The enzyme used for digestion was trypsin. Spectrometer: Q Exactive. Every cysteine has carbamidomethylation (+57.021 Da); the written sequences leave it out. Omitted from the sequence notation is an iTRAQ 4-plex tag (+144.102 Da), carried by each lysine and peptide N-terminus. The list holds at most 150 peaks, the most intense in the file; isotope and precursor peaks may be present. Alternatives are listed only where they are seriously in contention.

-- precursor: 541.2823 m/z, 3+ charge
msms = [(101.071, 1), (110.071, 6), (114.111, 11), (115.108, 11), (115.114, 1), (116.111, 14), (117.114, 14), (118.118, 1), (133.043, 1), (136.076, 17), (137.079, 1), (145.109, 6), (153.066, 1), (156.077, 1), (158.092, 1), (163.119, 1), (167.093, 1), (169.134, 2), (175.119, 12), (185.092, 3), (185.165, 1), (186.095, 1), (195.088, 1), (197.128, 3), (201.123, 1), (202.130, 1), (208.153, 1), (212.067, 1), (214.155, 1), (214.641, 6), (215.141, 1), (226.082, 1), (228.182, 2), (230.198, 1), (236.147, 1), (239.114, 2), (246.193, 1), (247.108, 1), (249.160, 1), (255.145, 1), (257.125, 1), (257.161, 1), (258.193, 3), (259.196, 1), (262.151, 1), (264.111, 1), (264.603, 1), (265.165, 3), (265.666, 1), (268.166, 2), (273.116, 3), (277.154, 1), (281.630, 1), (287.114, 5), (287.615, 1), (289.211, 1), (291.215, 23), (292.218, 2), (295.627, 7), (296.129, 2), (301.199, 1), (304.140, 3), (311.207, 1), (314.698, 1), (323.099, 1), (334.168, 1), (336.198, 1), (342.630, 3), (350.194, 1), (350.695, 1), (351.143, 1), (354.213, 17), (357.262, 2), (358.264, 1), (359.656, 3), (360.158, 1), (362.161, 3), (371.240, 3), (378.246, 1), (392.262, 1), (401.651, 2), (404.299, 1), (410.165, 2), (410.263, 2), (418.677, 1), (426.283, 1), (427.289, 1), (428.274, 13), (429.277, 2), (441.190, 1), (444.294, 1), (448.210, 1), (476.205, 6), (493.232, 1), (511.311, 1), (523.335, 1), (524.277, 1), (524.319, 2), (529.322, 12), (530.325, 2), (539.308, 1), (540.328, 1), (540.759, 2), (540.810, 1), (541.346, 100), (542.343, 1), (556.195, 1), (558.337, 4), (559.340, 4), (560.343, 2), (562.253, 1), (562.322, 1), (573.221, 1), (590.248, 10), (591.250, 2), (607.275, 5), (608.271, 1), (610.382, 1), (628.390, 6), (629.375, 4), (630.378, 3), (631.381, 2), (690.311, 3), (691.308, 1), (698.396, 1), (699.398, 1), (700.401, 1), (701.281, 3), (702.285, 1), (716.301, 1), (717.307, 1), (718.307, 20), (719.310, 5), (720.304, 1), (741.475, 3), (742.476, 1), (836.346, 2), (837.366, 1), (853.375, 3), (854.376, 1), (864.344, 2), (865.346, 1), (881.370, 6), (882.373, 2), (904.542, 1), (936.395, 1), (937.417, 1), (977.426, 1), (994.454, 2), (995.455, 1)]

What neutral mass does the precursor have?
(m/z − 1.00728) × 3 = 1620.825 Da.

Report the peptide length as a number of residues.
A total of 11 residues.

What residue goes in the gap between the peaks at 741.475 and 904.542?
The gap is 163.067, which matches tyrosine (Y), residue mass 163.063.

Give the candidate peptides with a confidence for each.
GCNNQYLVTHK (confidence 99%)

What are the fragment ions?
imm(Q) = 101.071 | imm(H) = 110.071 | reporter = 114.111 | reporter = 115.108 | reporter = 115.114 | reporter = 116.111 | reporter = 117.114 | reporter isotope = 118.118 | imm(C(cam)) = 133.043 | imm(Y) = 136.076 | imm(Y) isotope = 137.079 | tag ion = 145.109 | int VT = 201.123 | b1+ = 202.130 | y2++ = 214.641 | y2++ isotope = 215.141 | int TH = 239.114 | int YL-CO = 249.160 | y3++ = 265.165 | y3++ isotope = 265.666 | int YL = 277.154 | y1+ = 291.215 | y1+ isotope = 292.218 | y4++ = 314.698 | a2+ = 334.168 | b2+ = 362.161 | y5++ = 371.240 | y2-H2O+ = 410.263 | y2+ = 428.274 | y2+ isotope = 429.277 | a3+ = 448.210 | b3+ = 476.205 | y3-H2O+ = 511.311 | y3+ = 529.322 | y3+ isotope = 530.325 | a4+ = 562.253 | b4-NH3+ = 573.221 | b4+ = 590.248 | b4+ isotope = 591.250 | y4-H2O+ = 610.382 | y4+ = 628.390 | a5+ = 690.311 | a5+ isotope = 691.308 | b5-NH3+ = 701.281 | b5-NH3+ isotope = 702.285 | b5+ = 718.307 | b5+ isotope = 719.310 | y5+ = 741.475 | y5+ isotope = 742.476 | a6+ = 853.375 | a6+ isotope = 854.376 | b6-NH3+ = 864.344 | b6-NH3+ isotope = 865.346 | b6+ = 881.370 | b6+ isotope = 882.373 | y6+ = 904.542 | b7-NH3+ = 977.426 | b7+ = 994.454 | b7+ isotope = 995.455